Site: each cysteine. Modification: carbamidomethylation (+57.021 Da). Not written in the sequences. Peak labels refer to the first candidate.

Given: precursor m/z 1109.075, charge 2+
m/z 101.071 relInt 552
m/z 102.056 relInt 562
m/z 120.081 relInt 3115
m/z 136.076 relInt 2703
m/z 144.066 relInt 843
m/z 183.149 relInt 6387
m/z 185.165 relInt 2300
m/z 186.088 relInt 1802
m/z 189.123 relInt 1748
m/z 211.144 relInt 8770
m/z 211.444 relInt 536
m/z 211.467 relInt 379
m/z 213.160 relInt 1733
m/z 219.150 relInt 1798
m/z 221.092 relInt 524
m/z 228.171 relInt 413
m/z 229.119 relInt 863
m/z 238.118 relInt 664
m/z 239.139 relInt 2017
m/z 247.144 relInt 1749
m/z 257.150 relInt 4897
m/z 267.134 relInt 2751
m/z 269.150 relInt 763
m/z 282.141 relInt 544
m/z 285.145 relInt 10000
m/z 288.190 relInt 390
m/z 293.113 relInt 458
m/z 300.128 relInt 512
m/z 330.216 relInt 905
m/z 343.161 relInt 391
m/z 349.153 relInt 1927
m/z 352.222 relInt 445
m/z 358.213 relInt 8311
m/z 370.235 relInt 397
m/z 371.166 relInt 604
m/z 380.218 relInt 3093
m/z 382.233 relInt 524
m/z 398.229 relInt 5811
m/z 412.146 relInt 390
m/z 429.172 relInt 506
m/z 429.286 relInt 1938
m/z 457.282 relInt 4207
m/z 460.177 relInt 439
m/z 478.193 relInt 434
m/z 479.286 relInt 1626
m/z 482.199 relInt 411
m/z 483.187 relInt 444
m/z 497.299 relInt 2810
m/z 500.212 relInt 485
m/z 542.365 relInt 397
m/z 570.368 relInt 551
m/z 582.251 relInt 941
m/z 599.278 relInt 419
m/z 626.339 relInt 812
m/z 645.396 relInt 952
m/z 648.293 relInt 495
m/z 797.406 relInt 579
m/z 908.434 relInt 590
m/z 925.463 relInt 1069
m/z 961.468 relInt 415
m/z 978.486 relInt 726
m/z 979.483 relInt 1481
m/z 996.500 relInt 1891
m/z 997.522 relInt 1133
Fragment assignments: b2 (285.145); internal-PL (211.144); internal-PLF (358.213); internal-PL-CO (183.149); b3 (398.229); a2 (257.150); internal-PLFV (457.282); imm(F) (120.081); b3-H2O (380.218); b4 (497.299); b2-H2O (267.134); imm(Y) (136.076); internal-LV-CO (185.165); internal-YGQ (349.153); b9 (996.500); internal-GQ (186.088); internal-FV-CO (219.150); internal-FV (247.144); y2 (189.123); internal-LV (213.160); b4-H2O (479.286); b8 (925.463); y6 (645.396); internal-VE (229.119); a1 (144.066); b5 (626.339); b9-H2O (978.486); internal-NGQA (371.166); b8-NH3 (908.434); b7 (797.406); imm(E) (102.056); imm(Q) (101.071); internal-PLFVI (570.368); internal-YG (221.092); internal-NGQ (300.128); internal-ENGQ (429.172); internal-EY (293.113); internal-EYGQ (478.193); a3 (370.235); internal-VEN (343.161); y3 (288.190)
Candidate peptides:
#1 (ac)-EILVENGQAVEYGQPLFVIG, probability 90%
Molecular formula: C102H157N23O32; Monoisotopic mass: 2216.1365 Da; Intensity explained: 85%; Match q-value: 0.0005; From protein: Biotin carboxyl carrier protein of acetyl-CoA carboxylase (accB, Q0K6X5); Species: Cupriavidus necator; Observed mass: 2216.135 Da

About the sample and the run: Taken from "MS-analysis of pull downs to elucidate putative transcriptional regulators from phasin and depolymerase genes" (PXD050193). The sample comes from Cupriavidus necator H16. The sample: strain: Re2058/pCB113 (derived from H16); material: promoter pull-down eluate from crude protein extract; medium: mineral salts medium with canola oil and urea; treatment: promoter DNA pull-down. Cleaved with trypsin. Acquired on Q Exactive HF. These are deconvoluted peaks, so an ion of higher charge, the precursor included, can appear at its 1+ m/z.